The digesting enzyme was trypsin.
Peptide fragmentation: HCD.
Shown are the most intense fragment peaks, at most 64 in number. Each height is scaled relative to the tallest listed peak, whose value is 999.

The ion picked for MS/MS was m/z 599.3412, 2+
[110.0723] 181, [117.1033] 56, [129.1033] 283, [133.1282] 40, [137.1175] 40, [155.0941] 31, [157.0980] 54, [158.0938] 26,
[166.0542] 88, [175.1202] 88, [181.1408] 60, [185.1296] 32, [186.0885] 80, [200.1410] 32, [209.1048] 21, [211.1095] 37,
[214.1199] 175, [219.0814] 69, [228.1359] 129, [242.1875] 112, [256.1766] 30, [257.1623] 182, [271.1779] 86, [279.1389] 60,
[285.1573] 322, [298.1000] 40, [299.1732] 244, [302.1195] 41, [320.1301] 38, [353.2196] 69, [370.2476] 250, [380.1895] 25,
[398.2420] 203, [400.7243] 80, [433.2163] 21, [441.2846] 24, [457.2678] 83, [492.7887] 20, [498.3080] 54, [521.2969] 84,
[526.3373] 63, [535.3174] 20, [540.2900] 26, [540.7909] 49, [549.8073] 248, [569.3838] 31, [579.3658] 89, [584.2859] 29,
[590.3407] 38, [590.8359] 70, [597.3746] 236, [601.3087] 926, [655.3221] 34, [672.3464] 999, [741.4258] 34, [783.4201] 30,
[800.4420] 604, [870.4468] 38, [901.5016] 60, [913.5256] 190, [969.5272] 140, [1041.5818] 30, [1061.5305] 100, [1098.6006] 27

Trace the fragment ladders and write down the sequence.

Precursor m/z = 599.3412, charge = 2+, neutral mass = 1196.668 Da.

Reading from the C-terminal end, the y series starts at water plus a proton (19.018):
y1 175.1202: +156.1024 = R
y? 601.3087: +426.1885 = a stretch of undetermined residues
y? 672.3464: +71.0377 = A
y? 800.4420: +128.0956 = K
y? 913.5256: +113.0836 = L/I
y? 1041.5818: +128.0562 = perhaps Q, or A + G (order unknown)
y? 1098.6006: +57.0188 = G
MH+ - last y ion: 99.07 = V

b-ion series, N-terminus onward, starting at 1.007 (a proton):
b? 157.0980: +156.0907 = perhaps R, or G + V (order unknown)
b? 214.1199: +57.0219 = G
b? 285.1573: +71.0374 = A
b? 398.2420: +113.0847 = L/I
b? 526.3373: +128.0953 = K
b? 597.3746: +71.0373 = A

These steps get as far as VGGALKA[gap 426.1885]R, leaving the gaps open. Leu and Ile weigh the same, so both are written L.

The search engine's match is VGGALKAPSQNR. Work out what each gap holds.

PSQN weighs 426.186, for the gap of 426.1885.
Calculated mass 1196.663 Da; observed 1196.668 Da.

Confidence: near certain, 99%
Fragment matches: a2 = 129.1033, b2 = 157.0980, y1-NH3 = 158.0938, y1 = 175.1202, int(AL) = 185.1296, int(GGA) = 186.0885, int(KA) = 200.1410, b3 = 214.1199, int(LK) = 242.1875, a4 = 257.1623, b4 = 285.1573, int(GGAL) = 299.1732, a5 = 370.2476, b5 = 398.2420, y7^2 = 400.7243, y8^2 = 457.2678, y9^2 = 492.7887, y10^2 = 521.2969, b6 = 526.3373, y11^2 = 549.8073, a7 = 569.3838, b7-H2O = 579.3658, y5-NH3 = 584.2859, precursor-H2O^2 = 590.3407, b7 = 597.3746, y5 = 601.3087, y6-NH3 = 655.3221, y6 = 672.3464, y7-NH3 = 783.4201, y7 = 800.4420, y8 = 913.5256, y10 = 1041.5818, y11 = 1098.6006